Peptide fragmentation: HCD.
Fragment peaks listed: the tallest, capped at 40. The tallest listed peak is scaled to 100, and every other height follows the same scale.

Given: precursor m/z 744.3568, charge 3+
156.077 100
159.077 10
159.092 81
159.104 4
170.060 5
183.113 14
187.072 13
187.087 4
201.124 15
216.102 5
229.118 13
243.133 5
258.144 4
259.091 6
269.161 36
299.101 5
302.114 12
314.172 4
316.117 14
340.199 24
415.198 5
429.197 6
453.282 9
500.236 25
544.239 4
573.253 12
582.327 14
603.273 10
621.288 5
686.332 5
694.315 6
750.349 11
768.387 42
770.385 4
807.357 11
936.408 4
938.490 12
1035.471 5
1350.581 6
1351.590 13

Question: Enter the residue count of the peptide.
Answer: The peptide is 19 residues long.

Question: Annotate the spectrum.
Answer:
y1	156.077
EG-CO internal	159.077
immonium W	159.092
EG internal	187.072
a2	201.124
b2	229.118
EL internal	243.133
KE internal	258.144
EE internal	259.091
y2	269.161
DW internal	302.114
ELA internal	314.172
y3	340.199
b3	415.198
EEGI internal	429.197
y4	453.282
b4	544.239
y5	582.327
y7	768.387
y9	938.490
b8	1035.471
b11	1350.581

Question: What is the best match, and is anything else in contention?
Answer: LDWESFKEEEGIGEELAIH
Confidence: near certain